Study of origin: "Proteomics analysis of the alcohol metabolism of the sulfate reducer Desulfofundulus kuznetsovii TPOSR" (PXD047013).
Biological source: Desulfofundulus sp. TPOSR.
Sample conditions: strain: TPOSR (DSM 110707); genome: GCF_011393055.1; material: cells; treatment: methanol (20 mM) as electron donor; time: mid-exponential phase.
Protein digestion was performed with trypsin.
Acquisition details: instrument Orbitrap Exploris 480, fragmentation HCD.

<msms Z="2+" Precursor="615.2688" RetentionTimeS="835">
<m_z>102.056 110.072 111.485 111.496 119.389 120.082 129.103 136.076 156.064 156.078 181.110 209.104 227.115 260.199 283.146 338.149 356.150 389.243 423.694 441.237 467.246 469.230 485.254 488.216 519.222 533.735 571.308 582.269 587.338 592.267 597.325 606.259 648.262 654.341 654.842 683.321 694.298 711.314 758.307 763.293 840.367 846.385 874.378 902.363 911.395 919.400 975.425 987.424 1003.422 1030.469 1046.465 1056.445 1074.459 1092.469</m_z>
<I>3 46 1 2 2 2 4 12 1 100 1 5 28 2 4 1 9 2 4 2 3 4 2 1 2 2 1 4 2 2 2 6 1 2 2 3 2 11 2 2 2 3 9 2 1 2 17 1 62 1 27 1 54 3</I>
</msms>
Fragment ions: 156.08 y1 +H | 227.12 y2 +A | 519.22 y4 +YE | 648.26 y5 +E | 763.29 y6 +D | 919.40 y7 +R | 533.74 y8^2 +F | 467.25 b3 +YFR | 582.27 b4 +D | 711.31 b5 +E | 874.38 b6 +Y | 1003.42 b7 +E | 1074.46 b8 +A | 209.10 y2-18 | 338.15 y3-18 | 902.36 y7-17 | 1056.45 b8-18 | 283.15 a2 | 683.32 a5 | 846.39 a6 | 975.43 a7 | 1046.47 a8 | 606.26 precursor-18^2 | 102.06 imm(E) | 110.07 imm(H) | 120.08 imm(F) | 136.08 imm(Y)
Candidates, best first:
#1 YFRDEYEAH [0.99]
PTMs: none
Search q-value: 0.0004
Peptide ends: one end was not made by the enzyme